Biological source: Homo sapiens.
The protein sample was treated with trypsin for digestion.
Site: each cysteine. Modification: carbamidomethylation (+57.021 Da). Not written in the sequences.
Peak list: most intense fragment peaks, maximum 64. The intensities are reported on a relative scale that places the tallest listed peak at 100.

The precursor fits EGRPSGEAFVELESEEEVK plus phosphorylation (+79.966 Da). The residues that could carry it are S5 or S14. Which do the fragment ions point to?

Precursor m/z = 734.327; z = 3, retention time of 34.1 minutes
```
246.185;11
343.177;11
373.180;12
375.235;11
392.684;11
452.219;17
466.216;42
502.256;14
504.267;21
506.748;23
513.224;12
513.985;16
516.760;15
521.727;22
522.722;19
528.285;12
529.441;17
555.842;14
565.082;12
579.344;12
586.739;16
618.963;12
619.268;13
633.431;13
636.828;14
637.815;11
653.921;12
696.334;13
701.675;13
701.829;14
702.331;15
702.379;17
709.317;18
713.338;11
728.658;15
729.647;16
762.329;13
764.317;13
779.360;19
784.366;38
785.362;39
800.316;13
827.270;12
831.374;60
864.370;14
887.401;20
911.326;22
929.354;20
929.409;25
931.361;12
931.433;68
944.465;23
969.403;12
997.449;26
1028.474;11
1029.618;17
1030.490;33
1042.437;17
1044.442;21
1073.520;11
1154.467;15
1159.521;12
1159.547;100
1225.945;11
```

The site of modification is S14; the peptide is EGRPSGEAFVELES(+79.97)EEEVK. A modification at S14 accounts for b9++ at 466.216, b9 at 931.433 and b11 at 1159.547, whereas one at S5 does not.

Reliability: 98%
Explained peaks:
m/z 246.185: y2
m/z 343.177: b3
m/z 392.684: b8++
m/z 466.216: b9++
m/z 504.267: y4
m/z 506.748: b10-H2O++
m/z 521.727: y8++
m/z 636.828: b12++
m/z 701.675: parent-H3PO4+++
m/z 702.331: y6-H3PO4
m/z 709.317: y11++
m/z 713.338: b7
m/z 728.658: parent-NH3+++
m/z 784.366: b8
m/z 800.316: y6
m/z 831.374: y7-H3PO4
m/z 911.326: y7-H2O
m/z 929.354: y7
m/z 929.409: b17-H3PO4++
m/z 931.433: b9
m/z 944.465: y8-H3PO4
m/z 969.403: b17-H2O++
m/z 1030.490: b10
m/z 1042.437: y8
m/z 1073.520: y9-H3PO4
m/z 1154.467: y9-NH3
m/z 1159.547: b11